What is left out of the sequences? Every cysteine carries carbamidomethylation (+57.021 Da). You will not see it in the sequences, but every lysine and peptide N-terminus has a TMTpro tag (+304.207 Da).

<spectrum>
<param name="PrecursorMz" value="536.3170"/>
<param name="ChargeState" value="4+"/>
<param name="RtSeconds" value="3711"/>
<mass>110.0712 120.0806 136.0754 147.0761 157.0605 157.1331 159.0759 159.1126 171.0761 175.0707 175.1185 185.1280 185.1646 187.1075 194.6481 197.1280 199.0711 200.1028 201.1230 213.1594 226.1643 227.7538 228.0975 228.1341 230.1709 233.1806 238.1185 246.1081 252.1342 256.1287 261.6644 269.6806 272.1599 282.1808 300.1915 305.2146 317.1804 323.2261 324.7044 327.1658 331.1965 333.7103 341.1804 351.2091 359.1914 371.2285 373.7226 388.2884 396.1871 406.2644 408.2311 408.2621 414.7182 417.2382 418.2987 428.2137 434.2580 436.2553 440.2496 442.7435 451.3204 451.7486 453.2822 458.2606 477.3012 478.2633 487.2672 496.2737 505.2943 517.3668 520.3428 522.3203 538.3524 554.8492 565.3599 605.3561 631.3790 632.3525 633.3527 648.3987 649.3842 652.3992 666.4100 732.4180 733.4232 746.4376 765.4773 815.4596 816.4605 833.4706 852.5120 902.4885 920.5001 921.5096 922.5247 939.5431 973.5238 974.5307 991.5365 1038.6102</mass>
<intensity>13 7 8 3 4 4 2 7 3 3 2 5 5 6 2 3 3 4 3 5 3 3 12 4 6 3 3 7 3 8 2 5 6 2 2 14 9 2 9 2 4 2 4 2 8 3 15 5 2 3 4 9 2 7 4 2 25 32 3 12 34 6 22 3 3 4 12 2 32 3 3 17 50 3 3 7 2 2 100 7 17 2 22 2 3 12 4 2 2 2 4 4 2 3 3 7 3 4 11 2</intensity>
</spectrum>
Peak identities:
| m/z | ion |
|---|---|
| 147.0761 | internal SS-CO |
| 157.0605 | internal SS-H2O |
| 157.1331 | internal AI-CO |
| 159.0759 | internal SA |
| 159.1126 | internal VS-CO |
| 175.0707 | internal SS |
| 185.1280 | internal AI |
| 185.1646 | internal IV-CO |
| 187.1075 | internal VS |
| 200.1028 | internal AQ |
| 201.1230 | internal IS |
| 213.1594 | internal IV |
| 226.1643 | y_1++ |
| 228.0975 | internal SSA-H2O |
| 228.1341 | internal VQ |
| 246.1081 | internal SSA |
| 269.6806 | y_2++ |
| 272.1599 | internal SAI |
| 282.1808 | internal IVS-H2O |
| 300.1915 | internal IVS |
| 305.2146 | intact tag |
| 324.7044 | y_3-H2O++ |
| 333.7103 | y_3++ |
| 359.1914 | internal ISSA |
| 371.2285 | internal SAIV |
| 406.2644 | a_1 |
| 434.2580 | b_1 |
| 451.3204 | y_1 |
| 477.3012 | a_2 |
| 505.2943 | b_2 |
| 520.3428 | y_2-H2O |
| 538.3524 | y_2 |
| 605.3561 | a_3 |
| 633.3527 | b_3 |
| 648.3987 | y_3-H2O |
| 649.3842 | y_3-NH3 |
| 666.4100 | y_3 |
| 746.4376 | b_4 |
| 765.4773 | y_4 |
| 815.4596 | b_5-H2O |
| 833.4706 | b_5 |
| 852.5120 | y_5 |
| 902.4885 | b_6-H2O |
| 920.5001 | b_6 |
| 922.5247 | y_6-NH3 |
| 939.5431 | y_6 |
| 973.5238 | b_7-H2O |
| 991.5365 | b_7 |
| 1038.6102 | y_7 |
Call: EAQISSAIVSSVQSK
P(correct): 0.90
PTMs: only the fixed ones
Chemical formula: C80[13C]14H162N20[15N]4O31
Precursor error: +9.3 ppm
Matched intensity: 63%
Protein: Splicing factor, suppressor of white-apricot homolog (SFSWAP, Q12872)
Position in protein: 913-927
Protein's organism: Homo sapiens
Observed mass: 2141.239 Da

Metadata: Sample from Homo sapiens. Conditions of this sample: material: cells. Digestion of the proteins employed trypsin. Precursors were fragmented using HCD.